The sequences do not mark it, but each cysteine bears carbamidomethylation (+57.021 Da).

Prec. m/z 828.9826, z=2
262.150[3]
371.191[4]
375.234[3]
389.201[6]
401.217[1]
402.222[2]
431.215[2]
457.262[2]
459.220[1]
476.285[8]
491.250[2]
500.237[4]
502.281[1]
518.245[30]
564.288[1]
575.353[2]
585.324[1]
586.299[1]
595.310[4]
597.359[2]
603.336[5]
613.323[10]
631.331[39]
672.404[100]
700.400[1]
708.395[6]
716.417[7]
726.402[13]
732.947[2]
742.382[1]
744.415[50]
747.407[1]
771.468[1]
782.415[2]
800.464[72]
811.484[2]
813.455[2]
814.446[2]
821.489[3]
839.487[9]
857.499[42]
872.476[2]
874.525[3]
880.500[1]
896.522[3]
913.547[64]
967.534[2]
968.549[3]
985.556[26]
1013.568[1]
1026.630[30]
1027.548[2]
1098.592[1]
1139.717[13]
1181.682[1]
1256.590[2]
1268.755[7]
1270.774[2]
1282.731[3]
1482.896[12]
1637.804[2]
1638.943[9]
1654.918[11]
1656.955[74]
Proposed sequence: SSK[hydroxyisobutyryl]ELLLQPVTISR (fairly confident, 90%)
Modifications: hydroxyisobutyrylation on K3; Chemical formula: C73H129N19O24; Calculated monoisotopic mass: 1655.9458 Da; Mass error: +2.9 ppm; Cleavages seen: 11 of 13; Source protein: Actin-related protein 2/3 complex subunit 4 (Arpc4, P59999); Organism: Mus musculus; Stretches of unproven order: S13-R14
Fragment matches:
262.150[3] y(2)
371.191[4] b(3)-H2O
375.234[3] y(3)
389.201[6] b(3)
401.217[1] n/a
402.222[2] n/a
431.215[2] int SK[hydroxyisobutyryl]E
457.262[2] n/a
459.220[1] n/a
476.285[8] y(4)
491.250[2] n/a
500.237[4] b(4)-H2O
502.281[1] n/a
518.245[30] b(4)
564.288[1] n/a
575.353[2] y(5)
585.324[1] n/a
586.299[1] n/a
595.310[4] n/a
597.359[2] n/a
603.336[5] a(5)
613.323[10] b(5)-H2O
631.331[39] b(5)
672.404[100] y(6)
700.400[1] n/a
708.395[6] n/a
716.417[7] a(6)
726.402[13] b(6)-H2O
732.947[2] y(12)-H2O 2+
742.382[1] n/a
744.415[50] b(6)
747.407[1] n/a
771.468[1] n/a
782.415[2] n/a
800.464[72] y(7)
811.484[2] n/a
813.455[2] n/a
814.446[2] n/a
821.489[3] n/a
839.487[9] b(7)-H2O
857.499[42] b(7)
872.476[2] n/a
874.525[3] n/a
880.500[1] n/a
896.522[3] y(8)-NH3
913.547[64] y(8)
967.534[2] n/a
968.549[3] n/a
985.556[26] b(8)
1013.568[1] n/a
1026.630[30] y(9)
1027.548[2] n/a
1098.592[1] n/a
1139.717[13] y(10)
1181.682[1] b(10)
1256.590[2] n/a
1268.755[7] y(11)
1270.774[2] n/a
1282.731[3] b(11)
1482.896[12] y(12)
1637.804[2] n/a
1638.943[9] n/a
1654.918[11] n/a
1656.955[74] prec

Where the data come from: Sample species: Mus musculus. Experimental condition: material: kidney. The proteins underwent trypsin digestion. These spectra were measured on timsTOF Pro. The peak lists were processed by MaxQuant, which moves fragments of known charge to their 1+ m/z.